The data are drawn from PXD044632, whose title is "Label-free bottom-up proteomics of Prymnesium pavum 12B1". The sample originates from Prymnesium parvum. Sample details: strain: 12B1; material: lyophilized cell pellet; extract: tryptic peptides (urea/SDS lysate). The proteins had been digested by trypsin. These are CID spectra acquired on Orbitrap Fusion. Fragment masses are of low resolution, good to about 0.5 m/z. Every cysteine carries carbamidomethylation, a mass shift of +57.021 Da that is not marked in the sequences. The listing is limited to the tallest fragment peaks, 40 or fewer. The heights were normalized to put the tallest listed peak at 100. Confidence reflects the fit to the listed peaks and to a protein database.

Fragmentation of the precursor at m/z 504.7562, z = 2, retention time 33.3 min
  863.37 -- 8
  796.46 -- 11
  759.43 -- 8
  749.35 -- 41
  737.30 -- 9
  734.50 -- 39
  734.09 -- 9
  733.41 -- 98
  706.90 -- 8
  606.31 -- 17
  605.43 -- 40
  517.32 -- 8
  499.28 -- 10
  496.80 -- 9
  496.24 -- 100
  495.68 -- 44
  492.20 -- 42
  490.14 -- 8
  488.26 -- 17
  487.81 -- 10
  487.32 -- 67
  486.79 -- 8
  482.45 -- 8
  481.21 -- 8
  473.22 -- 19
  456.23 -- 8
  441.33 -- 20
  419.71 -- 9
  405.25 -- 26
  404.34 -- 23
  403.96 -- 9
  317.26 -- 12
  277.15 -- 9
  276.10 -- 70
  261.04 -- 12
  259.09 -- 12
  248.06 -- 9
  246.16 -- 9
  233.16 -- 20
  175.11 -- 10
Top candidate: FQQLSTER - high
Modified residues: none
Calculated mass: 1007.5036 Da
Matched intensity: 52%
Backbone bonds with an ion: 5 of 7
Species: Prymnesium parvum
Peaks accounted for: 175.11 -> y1; 248.06 -> a2; 259.09 -> b2-NH3; 276.10 -> b2; 404.34 -> b3; 405.25 -> y3; 492.20 -> y4; 496.24 -> parent-H2O^2; 499.28 -> b4-H2O; 517.32 -> b4; 605.43 -> y5; 606.31 -> y5 isotope; 733.41 -> y6